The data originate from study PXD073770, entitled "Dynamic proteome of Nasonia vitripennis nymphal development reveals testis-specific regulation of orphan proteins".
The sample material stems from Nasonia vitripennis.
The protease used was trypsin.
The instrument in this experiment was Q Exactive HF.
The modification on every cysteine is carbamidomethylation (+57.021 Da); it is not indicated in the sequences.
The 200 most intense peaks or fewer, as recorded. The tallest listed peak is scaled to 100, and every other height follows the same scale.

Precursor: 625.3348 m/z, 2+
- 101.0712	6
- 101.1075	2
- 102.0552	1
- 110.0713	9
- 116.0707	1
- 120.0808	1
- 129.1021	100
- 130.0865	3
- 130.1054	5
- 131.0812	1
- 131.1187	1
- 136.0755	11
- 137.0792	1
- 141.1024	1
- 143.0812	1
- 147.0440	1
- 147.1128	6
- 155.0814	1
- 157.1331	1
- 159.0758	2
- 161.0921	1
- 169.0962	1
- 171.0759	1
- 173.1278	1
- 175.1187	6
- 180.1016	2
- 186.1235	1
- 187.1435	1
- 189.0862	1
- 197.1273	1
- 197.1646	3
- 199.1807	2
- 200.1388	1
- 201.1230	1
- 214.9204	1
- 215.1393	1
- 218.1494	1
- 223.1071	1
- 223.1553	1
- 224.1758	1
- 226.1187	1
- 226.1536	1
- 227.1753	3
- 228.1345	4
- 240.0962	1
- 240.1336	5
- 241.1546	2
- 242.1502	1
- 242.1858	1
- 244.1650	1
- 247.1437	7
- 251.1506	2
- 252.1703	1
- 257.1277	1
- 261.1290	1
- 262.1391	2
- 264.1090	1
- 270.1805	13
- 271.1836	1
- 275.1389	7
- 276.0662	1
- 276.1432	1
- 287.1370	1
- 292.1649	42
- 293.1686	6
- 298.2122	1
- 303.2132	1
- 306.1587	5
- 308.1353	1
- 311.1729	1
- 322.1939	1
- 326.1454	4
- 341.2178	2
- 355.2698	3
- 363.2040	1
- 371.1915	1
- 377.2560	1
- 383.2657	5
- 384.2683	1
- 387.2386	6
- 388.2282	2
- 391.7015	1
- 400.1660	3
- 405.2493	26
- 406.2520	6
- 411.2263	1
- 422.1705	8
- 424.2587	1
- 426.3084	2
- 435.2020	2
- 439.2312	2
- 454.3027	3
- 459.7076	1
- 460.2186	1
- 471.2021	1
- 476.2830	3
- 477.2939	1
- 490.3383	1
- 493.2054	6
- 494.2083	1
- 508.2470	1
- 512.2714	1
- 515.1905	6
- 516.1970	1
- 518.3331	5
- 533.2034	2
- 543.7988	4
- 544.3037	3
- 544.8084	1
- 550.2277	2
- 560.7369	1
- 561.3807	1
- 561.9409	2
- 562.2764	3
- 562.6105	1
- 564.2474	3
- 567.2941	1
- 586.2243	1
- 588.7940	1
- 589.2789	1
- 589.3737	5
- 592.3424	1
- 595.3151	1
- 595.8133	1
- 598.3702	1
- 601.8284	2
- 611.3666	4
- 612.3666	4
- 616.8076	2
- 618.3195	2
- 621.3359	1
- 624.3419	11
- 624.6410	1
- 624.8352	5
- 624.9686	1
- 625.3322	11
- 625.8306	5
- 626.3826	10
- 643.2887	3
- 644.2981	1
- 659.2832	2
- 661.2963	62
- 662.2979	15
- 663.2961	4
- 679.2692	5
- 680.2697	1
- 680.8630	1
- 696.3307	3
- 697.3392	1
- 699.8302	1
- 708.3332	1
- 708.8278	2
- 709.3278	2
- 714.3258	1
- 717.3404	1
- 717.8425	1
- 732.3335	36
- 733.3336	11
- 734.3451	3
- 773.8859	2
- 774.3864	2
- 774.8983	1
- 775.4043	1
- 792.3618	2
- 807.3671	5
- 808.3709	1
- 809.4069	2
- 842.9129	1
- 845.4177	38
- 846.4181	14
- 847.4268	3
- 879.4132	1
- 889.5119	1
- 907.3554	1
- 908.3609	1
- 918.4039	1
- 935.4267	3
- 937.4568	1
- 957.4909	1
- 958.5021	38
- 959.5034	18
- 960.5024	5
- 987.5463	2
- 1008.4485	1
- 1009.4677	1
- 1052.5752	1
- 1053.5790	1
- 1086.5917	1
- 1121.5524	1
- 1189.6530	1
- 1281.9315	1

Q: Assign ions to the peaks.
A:
y1 +K	147.1128
y2 +D	262.1391
y3 +C	422.1705
y4 +A	493.2054
y5 +A	564.2474
y6 +P	661.2963
y7 +A	732.3335
y8 +I	845.4177
y9 +I	958.5021
y10 +K	1086.5917
y10 2+	543.7988
b2 +YK	292.1649
b3 +I	405.2493
b4 +I	518.3331
b5 +A	589.3737
y1-H2O	129.1021
y1-NH3	130.0865
y6-H2O	643.2887
y7-H2O	714.3258
b2-NH3	275.1389
b3-H2O	387.2386
a3	377.2560
a4	490.3383
prec 2+	625.3322
internal-AP-CO	141.1024
internal-AA	143.0812
internal-AP	169.0962
internal-II-CO	199.1807
internal-II	227.1753
internal-APA	240.1336
internal-KI	242.1858
internal-CD	276.0662
internal-IIA	298.2122
internal-APAA	311.1729
internal-KII	355.2698
internal-PAAC	400.1660
internal-KIIA	426.3084
internal-PAACD	515.1905
Imm-K	101.1075
Imm-Y	136.0755
y1-H2O isotope	130.1054
Imm-Y isotope	137.0792
b2-NH3 isotope	276.1432
b2 isotope	293.1686
b3 isotope	406.2520
y4 isotope	494.2083
internal-PAACD isotope	516.1970
y10 2+ isotope	544.3037
y10 2+ 2nd isotope	544.8084
prec 2+ isotope	625.8306
y6-H2O isotope	644.2981
y6 isotope	662.2979
y6 2nd isotope	663.2961
y7 isotope	733.3336
y8 isotope	846.4181
y8 2nd isotope	847.4268
y9 isotope	959.5034
y9 2nd isotope	960.5024

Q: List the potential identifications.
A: YKIIAPAACDK
Est. probability: 99%
Likely interfering peptide: STHLQELQQKEDEMR/3 at m/z 624.64, with y1 175.1187, b2 189.0862, y2 306.1587, b3 326.1454, y3 435.2020, b4 439.2312, y4 550.2277, y5 679.2692, b6 696.3307, y6 807.3671, y7 935.4267